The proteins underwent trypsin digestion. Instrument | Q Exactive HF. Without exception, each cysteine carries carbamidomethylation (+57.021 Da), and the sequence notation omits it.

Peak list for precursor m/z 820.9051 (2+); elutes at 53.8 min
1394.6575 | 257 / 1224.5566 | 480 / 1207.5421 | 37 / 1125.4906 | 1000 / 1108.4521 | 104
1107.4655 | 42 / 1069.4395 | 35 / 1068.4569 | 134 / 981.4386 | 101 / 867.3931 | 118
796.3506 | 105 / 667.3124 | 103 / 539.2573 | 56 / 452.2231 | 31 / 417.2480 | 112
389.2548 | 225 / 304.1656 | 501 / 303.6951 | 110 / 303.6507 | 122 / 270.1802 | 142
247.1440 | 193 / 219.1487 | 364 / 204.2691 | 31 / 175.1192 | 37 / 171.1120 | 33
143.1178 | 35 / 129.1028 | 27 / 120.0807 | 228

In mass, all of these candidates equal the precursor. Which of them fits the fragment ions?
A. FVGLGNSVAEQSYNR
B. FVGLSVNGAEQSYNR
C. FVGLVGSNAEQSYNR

C fits best. For the b and y ions, the match counts are 11 for A, 11 for B and 14 for C.

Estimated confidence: 0.99
Ions assigned:
mz,ion
1125.49,y10
304.17,b3
1224.56,y11
219.15,a2
1394.66,y13
120.08,immonium F
389.25,a4
247.14,b2
270.18,internal VGL
1068.46,y9
867.39,y7
417.25,b4
796.35,y6
1108.45,y10-NH3
667.31,y5
981.44,y8
539.26,y4
1107.47,y10-H2O
1207.54,y11-NH3
175.12,y1
143.12,internal GL-CO
171.11,internal GL
452.22,y3